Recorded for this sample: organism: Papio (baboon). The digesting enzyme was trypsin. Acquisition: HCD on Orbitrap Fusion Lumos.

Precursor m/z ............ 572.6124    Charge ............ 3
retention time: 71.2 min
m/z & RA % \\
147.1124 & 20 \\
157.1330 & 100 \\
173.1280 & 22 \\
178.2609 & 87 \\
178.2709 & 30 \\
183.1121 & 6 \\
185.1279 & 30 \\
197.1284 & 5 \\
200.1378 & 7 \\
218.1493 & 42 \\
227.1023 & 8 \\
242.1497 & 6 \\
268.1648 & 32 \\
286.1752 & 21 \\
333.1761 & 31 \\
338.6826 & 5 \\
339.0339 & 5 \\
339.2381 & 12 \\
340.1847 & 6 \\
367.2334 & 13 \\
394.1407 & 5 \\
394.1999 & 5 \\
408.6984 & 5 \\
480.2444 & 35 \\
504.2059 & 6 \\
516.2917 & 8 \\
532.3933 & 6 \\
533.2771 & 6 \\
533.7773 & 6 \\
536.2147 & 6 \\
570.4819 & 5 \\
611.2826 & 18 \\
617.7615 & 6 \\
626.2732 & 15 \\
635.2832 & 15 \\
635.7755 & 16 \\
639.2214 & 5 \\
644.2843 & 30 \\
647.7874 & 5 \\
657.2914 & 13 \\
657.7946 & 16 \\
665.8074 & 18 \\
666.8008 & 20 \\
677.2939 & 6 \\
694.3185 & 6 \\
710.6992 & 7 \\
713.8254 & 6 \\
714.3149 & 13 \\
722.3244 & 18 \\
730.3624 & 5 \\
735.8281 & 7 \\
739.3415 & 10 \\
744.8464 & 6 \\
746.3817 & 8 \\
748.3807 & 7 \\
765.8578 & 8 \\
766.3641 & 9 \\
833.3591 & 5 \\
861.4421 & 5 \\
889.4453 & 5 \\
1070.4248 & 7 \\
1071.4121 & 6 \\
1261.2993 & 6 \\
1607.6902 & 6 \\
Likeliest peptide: ALTVPELTQQMFDAK, carrying an aluminium ion in place of three protons (+23.958 Da) at an undetermined site
Chance of being right: 90%
Also possible: none close
Explained peaks: 147.1124 y1, 218.1493 y2, 333.1761 y3, 480.2444 y4, 611.2826 y5, 739.3415 y6, 185.1279 b2, 286.1752 b3, 748.3807 b7, 200.1378 y2-H2O, 657.2914 y11-H2O²⁺, 268.1648 b3-H2O, 367.2334 b4-H2O, 730.3624 b7-H2O, 157.1330 a2, 197.1284 internal-VP, 394.1407 internal-MFD, 657.7946 y11-H2O²⁺ M+1